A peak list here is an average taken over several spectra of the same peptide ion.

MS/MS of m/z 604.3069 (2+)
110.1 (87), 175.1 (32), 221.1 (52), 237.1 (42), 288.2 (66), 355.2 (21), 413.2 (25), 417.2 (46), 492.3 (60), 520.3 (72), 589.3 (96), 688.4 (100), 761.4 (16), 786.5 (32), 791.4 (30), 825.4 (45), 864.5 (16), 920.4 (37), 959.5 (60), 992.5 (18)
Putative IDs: {"Q(pyro)GTLHVGDEIR": "very strong"}
Modified residues: cyclisation to pyroglutamate on Q1 | Explained intensity: 69% | Order not fixed by the main ion series: Q1-L4, G7-D8
Peak identities: immonium H = 110.1, y1 = 175.1, y2 = 288.2, a4 = 355.2, y7^2+ = 413.2, y3 = 417.2, b5 = 520.3, y5 = 589.3, y6 = 688.4, b8 = 791.4, y7 = 825.4, b9 = 920.4

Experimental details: Biological source: Rattus norvegicus. Precursors were fragmented using CID. Fragment tolerance: 0.5 m/z.